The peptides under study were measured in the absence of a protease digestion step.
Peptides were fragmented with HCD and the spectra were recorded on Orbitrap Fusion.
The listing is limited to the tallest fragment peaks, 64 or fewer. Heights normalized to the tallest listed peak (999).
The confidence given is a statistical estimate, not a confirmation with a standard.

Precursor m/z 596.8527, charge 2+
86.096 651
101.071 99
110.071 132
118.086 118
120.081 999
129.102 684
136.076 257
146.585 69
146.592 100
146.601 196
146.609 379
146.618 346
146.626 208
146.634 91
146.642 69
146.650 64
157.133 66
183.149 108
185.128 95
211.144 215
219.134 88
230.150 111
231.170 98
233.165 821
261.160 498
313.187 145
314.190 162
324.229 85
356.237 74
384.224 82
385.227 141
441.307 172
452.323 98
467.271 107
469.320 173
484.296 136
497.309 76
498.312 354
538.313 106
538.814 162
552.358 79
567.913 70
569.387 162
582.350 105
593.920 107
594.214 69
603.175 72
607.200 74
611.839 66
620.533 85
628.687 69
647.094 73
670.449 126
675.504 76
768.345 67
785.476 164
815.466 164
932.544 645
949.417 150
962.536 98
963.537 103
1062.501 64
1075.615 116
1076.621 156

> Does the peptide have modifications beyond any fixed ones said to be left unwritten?
No.

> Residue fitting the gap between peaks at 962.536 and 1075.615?
Peak-to-peak difference 113.079; matches leucine or isoleucine (L/I), residue mass 113.084.

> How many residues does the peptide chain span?
Residues: 10.

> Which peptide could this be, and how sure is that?
FLFDTKPLIV (confident, 99%)

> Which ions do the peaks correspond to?
y1	118.086
y2	231.170
y4	441.307
y6	670.449
y7	785.476
y8	932.544
b2	261.160
b8	962.536
b9	1075.615
b9++	538.313
a2	233.165
int. PLI	324.229
int. KPLI	452.323
imm L/I	86.096
imm F	120.081
b8 iso1	963.537
b9 iso1	1076.621

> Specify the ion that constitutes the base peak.
For m/z 120.081, the assignment is imm F: the immonium ion of phenylalanine.

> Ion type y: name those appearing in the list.
y1, y2, y4, y6, y7 and y8.

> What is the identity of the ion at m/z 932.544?
m/z 932.544 corresponds to y8, i.e. the last 8 residues (FDTKPLIV), charge 1+.